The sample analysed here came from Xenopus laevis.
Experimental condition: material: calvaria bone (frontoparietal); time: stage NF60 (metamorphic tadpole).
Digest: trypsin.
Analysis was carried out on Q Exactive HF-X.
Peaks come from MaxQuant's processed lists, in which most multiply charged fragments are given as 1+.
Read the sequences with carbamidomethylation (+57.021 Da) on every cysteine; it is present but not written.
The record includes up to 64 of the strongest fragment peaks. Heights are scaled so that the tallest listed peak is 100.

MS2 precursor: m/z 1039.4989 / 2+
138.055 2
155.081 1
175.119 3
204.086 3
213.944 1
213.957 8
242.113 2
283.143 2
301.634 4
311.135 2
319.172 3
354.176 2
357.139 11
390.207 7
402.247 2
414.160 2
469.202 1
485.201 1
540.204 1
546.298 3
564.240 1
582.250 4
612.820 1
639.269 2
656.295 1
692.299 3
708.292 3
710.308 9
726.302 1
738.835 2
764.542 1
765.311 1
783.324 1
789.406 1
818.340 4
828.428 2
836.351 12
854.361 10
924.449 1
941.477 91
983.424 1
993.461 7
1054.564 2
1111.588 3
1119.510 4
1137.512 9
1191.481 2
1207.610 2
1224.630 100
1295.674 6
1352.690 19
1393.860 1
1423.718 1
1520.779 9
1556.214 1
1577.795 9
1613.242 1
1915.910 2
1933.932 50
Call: GSPGSDGPAGAP[Oxidation]GIP[Oxidation]GPQGVAGSR (90%)
Modifications: oxidation on P12 and oxidation on P15 | Molecular formula: C85H136N28O33 | Backbone bonds with an ion: 16 of 23 | Neutral mass: 2076.983 Da | Order not shown by the fragments: G1-S2, G4-D6, G16-Q18, G19-V20, G22-S23
Labelled peaks:
PG internal: 155.081
y1: 175.119
b3: 242.113
y3: 319.172
PGSD internal: 357.139
y4: 390.207
PGSDG internal: 414.160
b7-18: 540.204
y6: 546.298
y13(2+): 612.820
b9-18: 708.292
b9: 726.302
b10-18: 765.311
b10: 783.324
y18(2+): 789.406
y9: 828.428
b11-18: 836.351
b11: 854.361
y10-17: 924.449
y10: 941.477
y11: 1054.564
y12: 1111.588
b14-18: 1119.510
b14: 1137.512
y13-17: 1207.610
y13: 1224.630
y14: 1295.674
y15: 1352.690
y16: 1423.718
y17: 1520.779
y18: 1577.795
y22-18: 1915.910
y22: 1933.932